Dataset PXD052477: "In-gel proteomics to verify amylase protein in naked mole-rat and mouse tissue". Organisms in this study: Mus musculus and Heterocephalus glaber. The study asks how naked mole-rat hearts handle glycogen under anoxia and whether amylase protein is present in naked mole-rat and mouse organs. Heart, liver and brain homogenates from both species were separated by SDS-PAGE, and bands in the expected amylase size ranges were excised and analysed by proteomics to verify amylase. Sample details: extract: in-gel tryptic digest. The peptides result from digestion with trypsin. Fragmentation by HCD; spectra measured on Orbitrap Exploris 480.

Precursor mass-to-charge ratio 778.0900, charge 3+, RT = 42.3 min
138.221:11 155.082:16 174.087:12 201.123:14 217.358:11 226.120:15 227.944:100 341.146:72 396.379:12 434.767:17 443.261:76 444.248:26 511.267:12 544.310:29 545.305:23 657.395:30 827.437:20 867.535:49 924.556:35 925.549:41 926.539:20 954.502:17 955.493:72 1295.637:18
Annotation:
* 443.261 = y4
* 544.310 = y5 +T
* 657.395 = y6 +I
* 867.535 = y8 +PL
* 924.556 = y9 +G
* 827.437 = b8
* 955.493 = b9 +Q
* 1295.637 = b13
* 201.123 = y2-NH3
* 155.082 = PG internal
* 226.120 = QP internal
* 341.146 = DQP internal
Peptide: KLQVN(+0.98)AGDQPGADLGPLITPQAK
Confidence in the match: tentative
Runners-up: KLQ(+0.98)VNAGDQPGADLGPLITPQAK [speculative]